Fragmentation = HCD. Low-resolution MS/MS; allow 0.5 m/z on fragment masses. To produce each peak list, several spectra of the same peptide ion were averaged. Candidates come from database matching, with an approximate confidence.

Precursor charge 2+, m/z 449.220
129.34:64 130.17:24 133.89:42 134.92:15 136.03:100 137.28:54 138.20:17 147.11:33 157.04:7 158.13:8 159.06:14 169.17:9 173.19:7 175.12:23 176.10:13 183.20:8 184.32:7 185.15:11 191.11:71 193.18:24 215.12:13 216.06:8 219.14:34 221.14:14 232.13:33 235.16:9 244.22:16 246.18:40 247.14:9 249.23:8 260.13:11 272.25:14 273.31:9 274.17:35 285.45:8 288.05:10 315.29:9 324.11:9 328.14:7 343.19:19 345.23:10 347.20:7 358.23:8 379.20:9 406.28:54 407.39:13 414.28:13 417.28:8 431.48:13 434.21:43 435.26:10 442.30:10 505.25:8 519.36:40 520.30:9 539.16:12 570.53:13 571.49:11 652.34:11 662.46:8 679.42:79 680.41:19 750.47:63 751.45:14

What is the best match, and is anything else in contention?
FAC[Carbamidomethyl]LC[Carbamidomethyl]VK (confidence 0.99)

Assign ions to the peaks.
y1: 147.11
y2: 246.18
y3: 406.28
y4: 519.36
y5: 679.42
y6: 750.47
b2: 219.14
b3: 379.20
b5: 652.34
a2: 191.11
y3 isotope: 407.39
y4 isotope: 520.30
y5 isotope: 680.41

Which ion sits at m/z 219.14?
The ion b2 gives the peak at m/z 219.14; it corresponds to the first 2 residues (FA), charge 1+.

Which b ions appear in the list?
b2, b3 and b5.

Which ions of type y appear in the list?
y1, y2, y3, y4, y5 and y6.